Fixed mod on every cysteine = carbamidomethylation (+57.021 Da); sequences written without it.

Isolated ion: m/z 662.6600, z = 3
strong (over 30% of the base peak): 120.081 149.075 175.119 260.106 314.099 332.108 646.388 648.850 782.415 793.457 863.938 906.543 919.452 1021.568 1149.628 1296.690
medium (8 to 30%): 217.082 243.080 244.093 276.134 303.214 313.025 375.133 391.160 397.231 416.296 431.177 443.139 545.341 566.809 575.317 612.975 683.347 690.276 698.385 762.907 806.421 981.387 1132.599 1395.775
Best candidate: MQN[Deamidated]SEVFQDLFTELKR
Estimated confidence: high
PTMs: deamidation on N3; Chemical formula: C87H136N22O29S; Calculated mass: 1984.9564 Da; Intensity explained: 87%; Bonds covered: 14 of 15; Taxon: Homo sapiens; Observed mass: 1984.958 Da
Peak assignments: 793.457 y6; 646.388 y5; 1021.568 y8; 863.938 y14²⁺; 1296.690 y10; 906.543 y7; 120.081 imm(F); 1149.628 y9; 260.106 b2; 648.850 y10²⁺; 175.119 y1; 314.099 internal-N[Deamidated]SE-H2O; 919.452 y15-NH3²⁺; 332.108 internal-N[Deamidated]SE; 244.093 internal-QN[Deamidated]; 431.177 internal-N[Deamidated]SEV; 698.385 y11²⁺; 243.080 b2-NH3; 391.160 internal-FQD; 806.421 y13²⁺; 416.296 y3; 566.809 y9-NH3²⁺; 545.341 y4; 375.133 b3; 217.082 internal-SE; 762.907 y12²⁺; 397.231 y6²⁺; 1395.775 y11; 690.276 b6; 1132.599 y9-NH3; 276.134 internal-FQ; 575.317 y9²⁺; 303.214 y2

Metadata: This sample is of Homo sapiens origin. MS2 fragmentation method: HCD.